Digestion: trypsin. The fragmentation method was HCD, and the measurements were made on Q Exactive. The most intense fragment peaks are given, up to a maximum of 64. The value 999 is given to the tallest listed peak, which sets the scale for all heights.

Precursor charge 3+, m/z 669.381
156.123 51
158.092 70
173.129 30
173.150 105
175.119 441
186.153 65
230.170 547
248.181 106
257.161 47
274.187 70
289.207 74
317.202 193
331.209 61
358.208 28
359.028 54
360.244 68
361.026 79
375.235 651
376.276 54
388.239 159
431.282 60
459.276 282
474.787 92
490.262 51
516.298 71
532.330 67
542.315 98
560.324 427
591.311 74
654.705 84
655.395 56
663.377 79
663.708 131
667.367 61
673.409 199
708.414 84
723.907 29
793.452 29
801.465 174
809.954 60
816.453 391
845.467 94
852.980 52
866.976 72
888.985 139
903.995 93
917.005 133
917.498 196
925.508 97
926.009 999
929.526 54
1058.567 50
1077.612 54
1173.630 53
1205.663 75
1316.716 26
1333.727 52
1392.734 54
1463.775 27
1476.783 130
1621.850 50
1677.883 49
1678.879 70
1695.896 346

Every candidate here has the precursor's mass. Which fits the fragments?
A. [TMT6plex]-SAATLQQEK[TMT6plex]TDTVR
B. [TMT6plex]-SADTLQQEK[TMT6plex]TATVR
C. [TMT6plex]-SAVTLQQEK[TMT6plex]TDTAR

Answer: A, [TMT6plex]-SAATLQQEK[TMT6plex]TDTVR.

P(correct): 99%
Interpreted peaks:
y3 375.235
cleaved tag 230.170
y1 175.119
b4 560.324
b11++ 816.453
b3 459.276
b5 673.409
b1 317.202
b6 801.465
b2 388.239
p-NH3+++ 663.708
b4-H2O 542.315
y13++ 845.467
y6++ 474.787
b9++ 708.414
p-H2O+++ 663.377
y8 1205.663
y5 591.311
a1 289.207
b12++ 866.976
y2 274.187
y1-NH3 158.092
a2 360.244
a4 532.330
y9++ 667.367
y12++ 809.954
a3 431.282
b5-H2O 655.395
b7 929.526
y7 1077.612
y9 1333.727
y4 490.262
b8 1058.567
y2-NH3 257.161
y10++ 723.907
y3-NH3 358.208